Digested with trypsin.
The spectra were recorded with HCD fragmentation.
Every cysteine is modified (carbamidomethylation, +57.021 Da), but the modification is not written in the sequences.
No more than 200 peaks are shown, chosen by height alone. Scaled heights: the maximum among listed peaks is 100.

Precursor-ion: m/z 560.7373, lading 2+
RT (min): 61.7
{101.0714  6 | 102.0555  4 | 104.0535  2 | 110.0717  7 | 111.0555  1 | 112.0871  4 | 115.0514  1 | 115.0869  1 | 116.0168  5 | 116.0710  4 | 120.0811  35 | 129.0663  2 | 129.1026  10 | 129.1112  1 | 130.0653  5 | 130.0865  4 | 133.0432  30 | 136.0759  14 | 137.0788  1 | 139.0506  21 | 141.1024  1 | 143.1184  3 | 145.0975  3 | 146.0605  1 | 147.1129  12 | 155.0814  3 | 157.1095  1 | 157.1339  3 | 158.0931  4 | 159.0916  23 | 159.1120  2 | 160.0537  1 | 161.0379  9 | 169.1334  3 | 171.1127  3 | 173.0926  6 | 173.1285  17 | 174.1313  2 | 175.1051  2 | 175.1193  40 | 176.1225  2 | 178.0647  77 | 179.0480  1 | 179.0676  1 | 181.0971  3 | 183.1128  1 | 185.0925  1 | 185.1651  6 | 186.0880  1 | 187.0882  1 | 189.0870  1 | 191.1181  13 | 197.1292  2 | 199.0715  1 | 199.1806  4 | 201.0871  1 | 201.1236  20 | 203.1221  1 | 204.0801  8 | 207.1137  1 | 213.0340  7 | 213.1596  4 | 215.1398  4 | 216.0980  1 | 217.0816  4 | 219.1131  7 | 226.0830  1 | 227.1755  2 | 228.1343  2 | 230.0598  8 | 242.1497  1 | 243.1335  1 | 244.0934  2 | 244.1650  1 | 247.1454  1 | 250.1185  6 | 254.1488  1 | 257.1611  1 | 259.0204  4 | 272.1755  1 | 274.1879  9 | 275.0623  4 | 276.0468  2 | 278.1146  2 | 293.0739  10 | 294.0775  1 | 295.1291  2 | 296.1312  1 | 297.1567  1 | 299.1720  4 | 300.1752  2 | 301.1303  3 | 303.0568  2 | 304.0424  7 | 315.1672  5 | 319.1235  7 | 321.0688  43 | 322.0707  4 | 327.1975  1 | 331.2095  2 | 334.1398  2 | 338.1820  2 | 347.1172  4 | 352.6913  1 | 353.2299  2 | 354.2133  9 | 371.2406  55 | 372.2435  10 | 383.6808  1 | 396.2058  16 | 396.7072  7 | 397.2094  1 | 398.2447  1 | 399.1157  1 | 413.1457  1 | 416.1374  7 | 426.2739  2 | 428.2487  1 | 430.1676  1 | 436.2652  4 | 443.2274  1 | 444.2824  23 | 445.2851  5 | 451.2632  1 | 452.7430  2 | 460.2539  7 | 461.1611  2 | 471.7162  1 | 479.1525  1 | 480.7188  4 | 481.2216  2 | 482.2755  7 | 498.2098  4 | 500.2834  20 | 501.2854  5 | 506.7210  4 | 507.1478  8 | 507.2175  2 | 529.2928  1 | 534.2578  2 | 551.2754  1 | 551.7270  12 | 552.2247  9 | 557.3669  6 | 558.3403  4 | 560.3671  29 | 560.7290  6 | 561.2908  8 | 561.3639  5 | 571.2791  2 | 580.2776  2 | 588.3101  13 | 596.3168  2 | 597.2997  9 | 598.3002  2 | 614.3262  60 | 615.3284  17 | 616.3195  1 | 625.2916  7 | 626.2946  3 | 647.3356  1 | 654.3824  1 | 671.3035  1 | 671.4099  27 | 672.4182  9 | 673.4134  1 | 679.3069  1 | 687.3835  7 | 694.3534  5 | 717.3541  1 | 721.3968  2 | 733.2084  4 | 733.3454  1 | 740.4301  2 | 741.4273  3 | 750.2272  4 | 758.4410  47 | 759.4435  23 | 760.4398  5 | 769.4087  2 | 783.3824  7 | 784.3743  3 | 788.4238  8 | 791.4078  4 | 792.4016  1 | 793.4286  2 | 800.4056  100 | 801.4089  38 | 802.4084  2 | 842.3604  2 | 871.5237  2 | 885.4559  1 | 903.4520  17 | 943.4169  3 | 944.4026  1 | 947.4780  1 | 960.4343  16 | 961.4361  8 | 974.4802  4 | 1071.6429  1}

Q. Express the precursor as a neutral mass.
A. That works out to 1119.460 Da: (m/z − 1.00728) × 2.

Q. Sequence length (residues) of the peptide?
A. It contains 8 residues.

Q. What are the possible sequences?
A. CCWNEPVR
Est. probability: 0.99

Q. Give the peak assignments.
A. 102.0555 imm(E) | 112.0871 imm(R-NH3) | 133.0432 a1 | 157.1095 y1-H2O | 158.0931 y1-NH3 | 159.0916 imm(W) | 169.1334 internal-PV-CO | 175.1193 y1 | 176.1225 y1 iso1 | 197.1292 internal-PV | 216.0980 internal-NE-CO | 226.0830 internal-NE-H2O | 244.0934 internal-NE | 257.1611 y2-NH3 | 274.1879 y2 | 293.0739 a2 | 294.0775 a2 iso1 | 301.1303 internal-WN | 303.0568 b2-H2O | 319.1235 internal-CW-CO | 321.0688 b2 | 322.0707 b2 iso1 | 347.1172 internal-CW | 353.2299 y3-H2O | 354.2133 y3-NH3 | 371.2406 y3 | 372.2435 y3 iso1 | 461.1611 internal-CWN | 471.7162 y7-H2O 2+ | 479.1525 a3 | 480.7188 y7 2+ | 481.2216 y7 2+ iso1 | 482.2755 y4-H2O | 500.2834 y4 | 501.2854 y4 iso1 | 507.1478 b3 | 551.7270 p-H2O 2+ | 552.2247 p-H2O 2+ iso1 | 596.3168 y5-H2O | 597.2997 y5-NH3 | 598.3002 y5-NH3 iso1 | 614.3262 y5 | 615.3284 y5 iso1 | 733.2084 b5-NH3 | 750.2272 b5 | 783.3824 y6-NH3 | 800.4056 y6 | 801.4089 y6 iso1 | 802.4084 y6 iso2 | 943.4169 y7-NH3 | 960.4343 y7 | 961.4361 y7 iso1

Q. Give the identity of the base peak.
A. The peak at m/z 800.4056 is y6: the last 6 residues (WNEPVR), charge 1+.

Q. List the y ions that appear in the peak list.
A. y1, y2, y3, y4, y5, y6 and y7.

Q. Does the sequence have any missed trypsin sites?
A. No missed sites.